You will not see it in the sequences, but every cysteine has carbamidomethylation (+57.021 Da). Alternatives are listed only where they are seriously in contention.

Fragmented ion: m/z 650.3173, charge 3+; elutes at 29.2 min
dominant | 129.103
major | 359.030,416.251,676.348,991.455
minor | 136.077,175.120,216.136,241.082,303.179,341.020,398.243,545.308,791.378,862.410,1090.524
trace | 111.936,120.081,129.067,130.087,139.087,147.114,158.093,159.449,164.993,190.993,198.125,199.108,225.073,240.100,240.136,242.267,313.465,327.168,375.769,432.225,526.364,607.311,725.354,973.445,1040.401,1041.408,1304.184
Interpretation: SKEEQEKVEADMIQ[+0.9840]QR
ID confidence: 90%
Other contenders: SKEEQEKVEADMIQQ[+0.9840]R 5%
Same sequence; the site is what is uncertain.
Modifications: deamidation on Q14 | Formula: C79H133N23O32S | Cleavages seen: 10 of 15 | Neutral mass: 1947.930 Da
Peak labels, assuming the first: 158.093 is y1-NH3; 175.120 is y1; 198.125 is b2-H2O; 199.108 is b2-NH3; 216.136 is b2; 303.179 is y2; 327.168 is b3-H2O; 432.225 is y3; 545.308 is y4; 676.348 is y5; 791.378 is y6; 862.410 is y7; 973.445 is y8-H2O; 991.455 is y8; 1090.524 is y9

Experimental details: The sample was taken from Homo sapiens. The proteins underwent trypsin digestion. For these spectra the fragmentation method was HCD.